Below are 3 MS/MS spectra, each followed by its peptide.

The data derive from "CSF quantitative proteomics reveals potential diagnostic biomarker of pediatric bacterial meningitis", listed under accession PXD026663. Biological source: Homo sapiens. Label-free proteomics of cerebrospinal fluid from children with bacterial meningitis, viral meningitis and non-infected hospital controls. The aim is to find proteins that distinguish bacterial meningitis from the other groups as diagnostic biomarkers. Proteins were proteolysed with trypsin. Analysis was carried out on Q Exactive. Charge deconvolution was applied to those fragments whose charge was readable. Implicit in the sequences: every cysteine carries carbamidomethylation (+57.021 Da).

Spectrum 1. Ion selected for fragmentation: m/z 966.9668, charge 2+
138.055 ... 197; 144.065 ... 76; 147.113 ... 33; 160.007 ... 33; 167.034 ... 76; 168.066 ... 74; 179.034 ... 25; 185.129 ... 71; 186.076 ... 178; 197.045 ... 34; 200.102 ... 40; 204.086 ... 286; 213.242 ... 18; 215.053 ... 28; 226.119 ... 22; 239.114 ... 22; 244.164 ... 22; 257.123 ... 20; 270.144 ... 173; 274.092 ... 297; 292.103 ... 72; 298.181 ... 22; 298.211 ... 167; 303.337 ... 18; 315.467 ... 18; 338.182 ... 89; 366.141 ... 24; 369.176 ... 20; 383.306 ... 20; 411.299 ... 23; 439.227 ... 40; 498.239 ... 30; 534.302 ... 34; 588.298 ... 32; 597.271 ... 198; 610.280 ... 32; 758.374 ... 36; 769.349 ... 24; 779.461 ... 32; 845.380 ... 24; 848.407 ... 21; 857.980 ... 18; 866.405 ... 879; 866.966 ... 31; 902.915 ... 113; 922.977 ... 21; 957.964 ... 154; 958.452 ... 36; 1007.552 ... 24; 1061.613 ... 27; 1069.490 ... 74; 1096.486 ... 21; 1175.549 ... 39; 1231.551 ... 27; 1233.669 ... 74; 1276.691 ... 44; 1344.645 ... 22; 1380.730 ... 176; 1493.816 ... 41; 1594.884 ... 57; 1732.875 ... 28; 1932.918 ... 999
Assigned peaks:
* 138.055 = HexNAc fragment oxonium
* 144.065 = HexNAc fragment oxonium
* 168.066 = HexNAc-2H2O oxonium
* 185.129 = b2+
* 186.076 = HexNAc-H2O oxonium
* 204.086 = HexNAc oxonium
* 270.144 = y3+
* 274.092 = NeuAc-H2O oxonium
* 292.103 = NeuAc oxonium
* 298.211 = b3+
* 366.141 = HexHexNAc oxonium
* 369.176 = internal PPSS
* 411.299 = b4+
* 498.239 = y5+
* 597.271 = internal PPSSPM
* 769.349 = y8+
* 779.461 = b8+
* 848.407 = y9-H2O+
* 866.405 = y9+
* 1007.552 = b10+
* 1276.691 = Y0+
* 1932.918 = p+
ID: ALLIPPSSPMPGP with O-linked sugar of composition HexNAc1Hex1NeuAc1 (+656.228 Da) (unlocalised)
Reliability: 90%
Neutral mass: 1931.919 Da

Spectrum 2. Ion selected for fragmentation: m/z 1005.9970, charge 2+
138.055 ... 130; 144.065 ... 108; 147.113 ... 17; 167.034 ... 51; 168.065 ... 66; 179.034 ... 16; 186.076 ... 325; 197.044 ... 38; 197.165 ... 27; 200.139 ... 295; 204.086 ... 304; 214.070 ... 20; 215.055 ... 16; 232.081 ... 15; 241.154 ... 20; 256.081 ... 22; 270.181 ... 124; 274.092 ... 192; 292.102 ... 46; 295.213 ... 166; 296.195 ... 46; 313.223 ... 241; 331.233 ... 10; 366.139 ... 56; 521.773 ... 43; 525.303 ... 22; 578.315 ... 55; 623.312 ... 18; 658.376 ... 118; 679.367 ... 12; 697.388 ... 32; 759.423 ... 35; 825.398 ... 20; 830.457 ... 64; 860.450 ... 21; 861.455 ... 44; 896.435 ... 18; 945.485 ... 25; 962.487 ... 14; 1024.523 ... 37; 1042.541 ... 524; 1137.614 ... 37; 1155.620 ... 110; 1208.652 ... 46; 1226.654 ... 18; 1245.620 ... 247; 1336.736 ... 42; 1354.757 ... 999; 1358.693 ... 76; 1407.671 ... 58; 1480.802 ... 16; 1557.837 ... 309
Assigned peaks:
* 138.055 = HexNAc fragment oxonium
* 144.065 = HexNAc fragment oxonium
* 147.113 = y1+
* 168.065 = HexNAc-2H2O oxonium
* 186.076 = HexNAc-H2O oxonium
* 200.139 = b2+
* 204.086 = HexNAc oxonium
* 274.092 = NeuAc-H2O oxonium
* 292.102 = NeuAc oxonium
* 295.213 = b3-H2O+
* 296.195 = b3-NH3+
* 313.223 = b3+
* 331.233 = y3+
* 366.139 = HexHexNAc oxonium
* 521.773 = y10++
* 525.303 = b5+
* 578.315 = y11++
* 658.376 = y6+
* 697.388 = b7+
* 759.423 = y7+
* 830.457 = y8+
* 945.485 = y9+
* 1024.523 = b10+
* 1042.541 = y10+
* 1137.614 = b11+
* 1155.620 = y11+
* 1208.652 = b12+
* 1354.757 = Y0+
* 1557.837 = Y1+
ID: AKLPDATPTELAK, carrying O-linked sugar of composition HexNAc1Hex1NeuAc1 (+656.228 Da) at an undetermined site
Reliability: 90%
Neutral mass: 2009.979 Da

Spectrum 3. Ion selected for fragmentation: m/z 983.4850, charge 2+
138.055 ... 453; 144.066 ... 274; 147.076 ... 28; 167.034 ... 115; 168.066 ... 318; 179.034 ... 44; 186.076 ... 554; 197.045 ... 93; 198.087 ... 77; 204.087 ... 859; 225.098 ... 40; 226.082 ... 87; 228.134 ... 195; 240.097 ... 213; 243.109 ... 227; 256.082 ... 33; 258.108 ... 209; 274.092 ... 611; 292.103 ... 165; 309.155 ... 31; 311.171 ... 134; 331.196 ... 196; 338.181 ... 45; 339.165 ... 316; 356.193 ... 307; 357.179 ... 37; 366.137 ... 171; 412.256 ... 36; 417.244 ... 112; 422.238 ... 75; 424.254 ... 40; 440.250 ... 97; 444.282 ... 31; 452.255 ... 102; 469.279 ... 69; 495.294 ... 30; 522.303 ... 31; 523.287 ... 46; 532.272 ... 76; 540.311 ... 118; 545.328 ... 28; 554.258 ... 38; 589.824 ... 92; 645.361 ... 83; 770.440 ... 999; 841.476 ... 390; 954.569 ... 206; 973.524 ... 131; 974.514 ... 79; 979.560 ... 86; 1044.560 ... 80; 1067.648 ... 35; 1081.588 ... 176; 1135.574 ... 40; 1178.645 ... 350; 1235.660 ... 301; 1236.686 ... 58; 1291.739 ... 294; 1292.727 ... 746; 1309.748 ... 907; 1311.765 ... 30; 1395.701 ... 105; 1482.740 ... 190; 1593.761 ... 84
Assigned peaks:
* 138.055 = HexNAc fragment oxonium
* 144.066 = HexNAc fragment oxonium
* 168.066 = HexNAc-2H2O oxonium
* 186.076 = HexNAc-H2O oxonium
* 204.087 = HexNAc oxonium
* 225.098 = b2-H2O+
* 226.082 = b2-NH3+
* 228.134 = internal NL
* 243.109 = b2+
* 274.092 = NeuAc-H2O oxonium
* 292.103 = NeuAc oxonium
* 331.196 = y3+
* 338.181 = b3-H2O+
* 339.165 = b3-NH3+
* 356.193 = b3+
* 366.137 = HexHexNAc oxonium
* 412.256 = internal NLLA
* 440.250 = internal PQTL
* 444.282 = y4+
* 452.255 = b4-NH3+
* 469.279 = b4+
* 522.303 = b5-H2O+
* 523.287 = b5-NH3+
* 540.311 = b5+
* 545.328 = y5+
* 770.440 = y7+
* 841.476 = y8+
* 954.569 = y9+
* 979.560 = b9+
* 1067.648 = y10+
* 1309.748 = Y0+
ID: QNLLAPQTLPSK + O-linked sugar of composition HexNAc1Hex1NeuAc1 (+656.228 Da) (site open)
Reliability: 90%
Neutral mass: 1964.955 Da